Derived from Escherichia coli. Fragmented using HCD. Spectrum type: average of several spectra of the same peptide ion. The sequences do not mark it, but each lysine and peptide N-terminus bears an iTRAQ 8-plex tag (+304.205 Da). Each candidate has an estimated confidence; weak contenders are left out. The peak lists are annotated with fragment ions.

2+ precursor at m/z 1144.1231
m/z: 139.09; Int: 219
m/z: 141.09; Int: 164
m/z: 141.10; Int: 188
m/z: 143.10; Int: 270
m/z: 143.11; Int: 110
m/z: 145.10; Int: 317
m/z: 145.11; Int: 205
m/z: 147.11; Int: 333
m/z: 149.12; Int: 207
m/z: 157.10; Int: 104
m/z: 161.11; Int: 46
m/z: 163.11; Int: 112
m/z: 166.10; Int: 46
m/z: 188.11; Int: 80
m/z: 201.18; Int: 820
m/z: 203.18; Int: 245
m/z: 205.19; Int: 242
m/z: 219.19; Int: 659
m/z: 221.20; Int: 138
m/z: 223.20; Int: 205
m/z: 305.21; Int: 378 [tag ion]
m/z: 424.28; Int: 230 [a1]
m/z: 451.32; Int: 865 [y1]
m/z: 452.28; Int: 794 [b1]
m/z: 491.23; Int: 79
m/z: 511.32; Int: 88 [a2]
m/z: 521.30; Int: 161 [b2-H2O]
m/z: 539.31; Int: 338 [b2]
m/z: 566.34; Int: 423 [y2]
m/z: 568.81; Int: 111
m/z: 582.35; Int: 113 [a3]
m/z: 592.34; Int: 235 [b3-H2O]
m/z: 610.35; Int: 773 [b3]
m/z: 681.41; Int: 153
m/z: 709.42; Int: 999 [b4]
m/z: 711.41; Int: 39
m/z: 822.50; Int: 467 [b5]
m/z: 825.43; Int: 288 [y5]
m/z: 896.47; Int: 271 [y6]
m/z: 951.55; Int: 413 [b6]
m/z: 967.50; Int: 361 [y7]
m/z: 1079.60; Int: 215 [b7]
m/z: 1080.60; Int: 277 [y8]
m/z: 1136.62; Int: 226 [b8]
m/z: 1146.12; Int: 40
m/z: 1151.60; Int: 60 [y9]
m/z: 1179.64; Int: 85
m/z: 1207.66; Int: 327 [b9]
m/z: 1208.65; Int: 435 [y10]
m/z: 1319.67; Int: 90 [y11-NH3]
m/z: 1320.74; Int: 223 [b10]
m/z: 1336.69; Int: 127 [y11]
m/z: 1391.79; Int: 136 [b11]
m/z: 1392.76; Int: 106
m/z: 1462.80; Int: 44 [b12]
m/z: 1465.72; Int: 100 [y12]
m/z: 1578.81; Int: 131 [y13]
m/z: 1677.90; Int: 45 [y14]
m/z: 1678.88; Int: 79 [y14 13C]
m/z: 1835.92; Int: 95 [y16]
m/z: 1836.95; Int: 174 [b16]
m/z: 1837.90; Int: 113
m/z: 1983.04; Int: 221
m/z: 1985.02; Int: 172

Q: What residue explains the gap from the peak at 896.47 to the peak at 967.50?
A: Between the peaks lies a gap of 71.03, matching alanine (A), for which the residue mass is 71.04.

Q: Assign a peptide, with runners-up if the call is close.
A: FSAVLEQGAIAAGSDDK
P(correct): 0.99

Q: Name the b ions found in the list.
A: b1, b2, b3, b4, b5, b6, b7, b8, b9, b10, b11, b12 and b16.

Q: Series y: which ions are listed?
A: y1, y2, y5, y6, y7, y8, y9, y10, y11, y12, y13, y14 and y16.